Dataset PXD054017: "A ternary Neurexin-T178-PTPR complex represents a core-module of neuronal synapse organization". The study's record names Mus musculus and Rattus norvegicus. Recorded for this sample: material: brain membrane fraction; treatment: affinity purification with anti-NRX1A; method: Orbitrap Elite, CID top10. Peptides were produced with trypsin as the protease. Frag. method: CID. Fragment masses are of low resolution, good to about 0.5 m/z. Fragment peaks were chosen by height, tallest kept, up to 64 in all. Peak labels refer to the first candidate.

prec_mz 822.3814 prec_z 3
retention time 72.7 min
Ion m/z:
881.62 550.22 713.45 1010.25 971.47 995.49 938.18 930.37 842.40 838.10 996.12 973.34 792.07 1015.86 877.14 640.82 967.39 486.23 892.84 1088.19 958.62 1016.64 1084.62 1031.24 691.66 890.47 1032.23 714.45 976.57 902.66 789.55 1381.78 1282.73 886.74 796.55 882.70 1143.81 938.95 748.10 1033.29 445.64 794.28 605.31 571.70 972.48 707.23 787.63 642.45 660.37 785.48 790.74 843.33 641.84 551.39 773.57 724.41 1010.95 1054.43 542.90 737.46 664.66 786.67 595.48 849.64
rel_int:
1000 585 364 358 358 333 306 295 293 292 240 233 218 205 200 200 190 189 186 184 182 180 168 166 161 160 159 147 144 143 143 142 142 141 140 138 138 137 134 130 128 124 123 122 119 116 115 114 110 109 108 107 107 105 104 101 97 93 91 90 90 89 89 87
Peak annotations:
542.90 y(8)++
550.22 y(4)+
551.39 y(4)+ M+1
691.66 b(12)++
713.45 y(5)+
714.45 y(5)+ M+1
748.10 b(13)++
787.63 y(12)++
842.40 y(6)+
843.33 y(6)+ M+1
877.14 b(15)++
958.62 b(16)++
971.47 y(7)+
972.48 y(7)+ M+1
1084.62 y(8)+
1282.73 b(11)+
1381.78 b(12)+
Call: LYSLSVDNFNEVLEEYPM(+15.99)MR
Conf.: 45%
Alternative assignments: LYSLSVDNFNEVLEEYPMM(+15.99)R [45%]
The site of the modification is ambiguous.